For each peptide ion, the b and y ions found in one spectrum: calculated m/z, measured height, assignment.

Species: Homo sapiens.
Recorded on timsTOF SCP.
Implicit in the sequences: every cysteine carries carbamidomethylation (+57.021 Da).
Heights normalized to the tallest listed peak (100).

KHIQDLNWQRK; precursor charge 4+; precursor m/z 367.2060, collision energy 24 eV
[
#1 m/z 254.16 | rel_int 96 | assignment b4++
#2 m/z 266.16 | rel_int 64 | assignment b2
#3 m/z 303.21 | rel_int 70 | assignment y2
#4 m/z 309.18 | rel_int 57 | assignment y4++
#5 m/z 379.25 | rel_int 11 | assignment b3
#6 m/z 425.23 | rel_int 62 | assignment b7++
#7 m/z 431.27 | rel_int 94 | assignment y3
#8 m/z 480.26 | rel_int 100 | assignment y7++
#9 m/z 507.30 | rel_int 50 | assignment b4
#10 m/z 617.35 | rel_int 90 | assignment y4
#11 m/z 622.33 | rel_int 44 | assignment b5
#12 m/z 731.39 | rel_int 41 | assignment y5
#13 m/z 735.41 | rel_int 33 | assignment b6
#14 m/z 844.48 | rel_int 41 | assignment y6
]

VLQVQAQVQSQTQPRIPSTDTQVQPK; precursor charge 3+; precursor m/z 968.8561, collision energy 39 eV
[
#1 m/z 244.17 | rel_int 63 | assignment y2
#2 m/z 341.22 | rel_int 100 | assignment b3
#3 m/z 372.22 | rel_int 69 | assignment y3
#4 m/z 440.29 | rel_int 36 | assignment b4
#5 m/z 568.35 | rel_int 84 | assignment b5
#6 m/z 639.38 | rel_int 58 | assignment b6
#7 m/z 700.40 | rel_int 70 | assignment y6
#8 m/z 733.90 | rel_int 69 | assignment y13++
#9 m/z 767.44 | rel_int 30 | assignment b7
#10 m/z 797.93 | rel_int 27 | assignment y14++
#11 m/z 848.45 | rel_int 56 | assignment y15++
#12 m/z 866.51 | rel_int 45 | assignment b8
#13 m/z 1100.56 | rel_int 47 | assignment y10
#14 m/z 1133.59 | rel_int 49 | assignment y20++
#15 m/z 1169.11 | rel_int 78 | assignment y21++
]

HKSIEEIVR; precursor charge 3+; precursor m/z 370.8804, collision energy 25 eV
[
#1 m/z 266.16 | rel_int 31 | assignment b2
#2 m/z 274.19 | rel_int 31 | assignment y2
#3 m/z 353.19 | rel_int 42 | assignment b3
#4 m/z 387.27 | rel_int 39 | assignment y3
#5 m/z 466.28 | rel_int 54 | assignment b4
#6 m/z 516.31 | rel_int 100 | assignment y4
#7 m/z 595.32 | rel_int 16 | assignment b5
#8 m/z 645.36 | rel_int 37 | assignment y5
]

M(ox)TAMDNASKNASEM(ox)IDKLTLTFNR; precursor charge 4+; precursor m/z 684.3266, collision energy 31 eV
[
#1 m/z 320.13 | rel_int 47 | assignment b3
#2 m/z 436.23 | rel_int 71 | assignment y3
#3 m/z 496.80 | rel_int 100 | assignment y8++
#4 m/z 537.28 | rel_int 53 | assignment y4
#5 m/z 610.85 | rel_int 61 | assignment y10++
#6 m/z 650.36 | rel_int 47 | assignment y5
#7 m/z 751.41 | rel_int 59 | assignment y6
#8 m/z 864.49 | rel_int 45 | assignment y7
#9 m/z 992.59 | rel_int 25 | assignment y8
]